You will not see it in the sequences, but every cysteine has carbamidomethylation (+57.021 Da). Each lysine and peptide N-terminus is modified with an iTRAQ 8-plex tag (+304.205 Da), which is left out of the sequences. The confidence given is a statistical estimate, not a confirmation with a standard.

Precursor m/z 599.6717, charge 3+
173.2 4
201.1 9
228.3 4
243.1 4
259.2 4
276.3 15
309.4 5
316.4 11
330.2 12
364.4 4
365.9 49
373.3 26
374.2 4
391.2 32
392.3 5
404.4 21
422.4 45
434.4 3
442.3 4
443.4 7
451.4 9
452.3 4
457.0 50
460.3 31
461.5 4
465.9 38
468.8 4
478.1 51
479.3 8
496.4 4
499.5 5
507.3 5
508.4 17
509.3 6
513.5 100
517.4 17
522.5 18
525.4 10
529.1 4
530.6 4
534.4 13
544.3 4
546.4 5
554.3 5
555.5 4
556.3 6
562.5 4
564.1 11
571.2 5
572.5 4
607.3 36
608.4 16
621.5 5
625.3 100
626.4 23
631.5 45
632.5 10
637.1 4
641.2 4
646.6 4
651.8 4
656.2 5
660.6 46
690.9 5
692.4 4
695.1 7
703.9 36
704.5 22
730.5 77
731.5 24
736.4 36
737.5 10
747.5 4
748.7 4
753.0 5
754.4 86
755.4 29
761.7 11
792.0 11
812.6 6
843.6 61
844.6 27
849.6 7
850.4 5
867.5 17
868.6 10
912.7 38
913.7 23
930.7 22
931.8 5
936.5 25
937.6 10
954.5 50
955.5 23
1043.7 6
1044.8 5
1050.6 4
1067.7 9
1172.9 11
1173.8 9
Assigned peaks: {"276.3": "y2", "316.4": "b3++", "365.9": "b4++", "373.3": "y3-H2O", "391.2": "y3", "392.3": "y3 isotope", "404.4": "b1", "422.4": "b5++", "434.4": "y7++", "457.0": "b6-H2O++", "460.3": "y4-H2O", "461.5": "y4-H2O isotope", "465.9": "b6++", "478.1": "y4 or y8++", "513.5": "b7-H2O++", "517.4": "b2", "522.5": "b7++", "525.4": "y9-H2O++", "534.4": "y9++", "607.3": "y5-H2O", "608.4": "y5-H2O isotope", "625.3": "y5", "626.4": "y5 isotope", "631.5": "b3", "632.5": "b3 isotope", "660.6": "b9++", "703.9": "b10++", "730.5": "b4", "731.5": "b4 isotope", "754.4": "y6", "755.4": "y6 isotope", "761.7": "b11++", "843.6": "b5", "844.6": "b5 isotope", "867.5": "y7", "868.6": "y7 isotope", "912.7": "b6-H2O", "913.7": "b6-H2O isotope", "930.7": "b6", "931.8": "b6 isotope", "936.5": "y8-H2O", "937.6": "y8-H2O isotope", "954.5": "y8", "955.5": "y8 isotope", "1043.7": "b7", "1044.8": "b7 isotope", "1050.6": "y9-NH3", "1067.7": "y9"}
Proposed peptide: VLNVISLEFSDTR 99%
Modified residues: only the fixed ones | Chemical formula: C73[13C]7H133N20[15N]O25 | Monoisotopic mass: 1795.9987 Da | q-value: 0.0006 | Precursor neutral mass: 1795.993 Da | Residues whose order the peaks leave open: T12-R13

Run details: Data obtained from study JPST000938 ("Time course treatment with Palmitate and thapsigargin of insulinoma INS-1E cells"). The sample was sourced from Rattus rattus. Sample details: material: INS-1E insulinoma cells; strain: INS-1E. The proteins were cleaved with trypsin. Instrument: LTQ Orbitrap Velos; fragmentation: CID. Fragment tolerance: 0.5 m/z.